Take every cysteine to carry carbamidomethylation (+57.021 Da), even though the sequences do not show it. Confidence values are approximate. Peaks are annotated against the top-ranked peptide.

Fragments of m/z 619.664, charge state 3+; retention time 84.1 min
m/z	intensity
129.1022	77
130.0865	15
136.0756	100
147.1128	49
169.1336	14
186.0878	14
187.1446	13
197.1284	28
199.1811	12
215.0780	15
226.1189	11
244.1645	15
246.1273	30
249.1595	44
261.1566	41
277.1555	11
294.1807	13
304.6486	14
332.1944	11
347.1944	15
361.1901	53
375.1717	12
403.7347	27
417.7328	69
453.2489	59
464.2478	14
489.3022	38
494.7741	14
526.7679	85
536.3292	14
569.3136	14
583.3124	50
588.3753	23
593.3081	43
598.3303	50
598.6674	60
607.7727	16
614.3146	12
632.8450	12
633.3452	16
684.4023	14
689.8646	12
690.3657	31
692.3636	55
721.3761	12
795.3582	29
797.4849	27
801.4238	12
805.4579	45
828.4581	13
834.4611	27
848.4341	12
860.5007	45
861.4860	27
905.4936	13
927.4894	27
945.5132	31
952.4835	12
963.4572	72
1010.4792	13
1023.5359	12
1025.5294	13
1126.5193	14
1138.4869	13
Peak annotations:
147.11: y1
261.16: y2
332.19: y3
593.31: y5
692.36: y6
805.46: y7
952.48: y8
1023.54: y9
304.65: b5(2+)
721.38: b6
361.19: b6(2+)
834.46: b7
417.73: b7(2+)
905.49: b8
453.25: b8(2+)
526.77: b9(2+)
583.31: b10(2+)
632.85: b11(2+)
689.86: b12(2+)
129.10: y1-18
130.09: y1-17
598.33: precursor-64(3+)
598.67: precursor-64(3+) iso1
633.35: b11(2+) iso1
Sequence: HGRQELLAM[+15.9949]LVNFANK
Conf.: 99%
Monoisotopic mass: 1855.9727 Da; Protein match: Ankyrin repeat domain-containing protein SOWAHC (SOWAHC, Q53LP3); Taxon: Homo sapiens

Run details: Taxon: Homo sapiens. Sample conditions: strain: U2OS; treatment: untreated; time: 0 h; extract: His10-SUMO-2 conjugate purification (denaturing). Protein digestion was performed with trypsin. Ions fragmented via HCD.